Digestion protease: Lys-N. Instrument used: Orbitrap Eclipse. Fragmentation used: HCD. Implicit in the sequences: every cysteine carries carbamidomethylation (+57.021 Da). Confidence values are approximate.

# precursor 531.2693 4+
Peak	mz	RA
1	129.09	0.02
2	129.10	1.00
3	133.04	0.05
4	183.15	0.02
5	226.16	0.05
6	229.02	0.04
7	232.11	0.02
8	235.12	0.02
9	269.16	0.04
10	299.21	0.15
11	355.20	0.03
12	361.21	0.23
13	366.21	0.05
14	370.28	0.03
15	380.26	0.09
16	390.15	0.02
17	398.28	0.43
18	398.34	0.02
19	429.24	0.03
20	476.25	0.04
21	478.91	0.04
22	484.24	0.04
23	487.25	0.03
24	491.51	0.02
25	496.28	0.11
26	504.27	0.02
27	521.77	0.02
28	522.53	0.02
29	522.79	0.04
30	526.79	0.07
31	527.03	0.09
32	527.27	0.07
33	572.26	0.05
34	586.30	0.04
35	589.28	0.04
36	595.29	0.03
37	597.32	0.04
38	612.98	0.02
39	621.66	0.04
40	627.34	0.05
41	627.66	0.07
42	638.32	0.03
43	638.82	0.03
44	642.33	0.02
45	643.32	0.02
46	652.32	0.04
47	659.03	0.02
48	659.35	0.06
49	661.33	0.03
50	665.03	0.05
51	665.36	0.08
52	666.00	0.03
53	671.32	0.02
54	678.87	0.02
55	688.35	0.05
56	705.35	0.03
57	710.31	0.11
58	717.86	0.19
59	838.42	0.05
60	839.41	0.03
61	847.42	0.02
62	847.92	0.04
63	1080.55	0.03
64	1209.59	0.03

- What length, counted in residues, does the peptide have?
  It has 18 residues.

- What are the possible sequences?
  KATQCVPKEEIKDDNPHL (99%)

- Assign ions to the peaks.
  y12(2+) at 717.86, y6 at 710.31, y3 at 366.21, b6 at 688.35, y7 at 838.42, b5-NH3 at 572.26, C(cam) immonium at 133.04, b5 at 589.28, y14(2+) iso1 at 847.92, y12(3+) at 478.91, y8(2+) at 476.25, b10(2+) at 586.30, y2 at 269.16, int. PKEE at 484.24, y5 at 595.29, b4 at 429.24, y10 at 1209.59, y9 at 1080.55, int. PKE at 355.20, b6-NH3 at 671.32, b9(2+) at 521.77, y14(2+) at 847.42, int. TQC at 390.15

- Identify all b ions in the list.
  b4, b5, b6, b9 and b10.

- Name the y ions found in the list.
  y2, y3, y5, y6, y7, y8, y9, y10, y12 and y14.

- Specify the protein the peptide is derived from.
  GrpE protein homolog 1, mitochondrial (GRPEL1, Q9HAV7), residues 120 to 137.

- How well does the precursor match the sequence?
  Theoretical m/z 531.2704; mass error -2.1 ppm.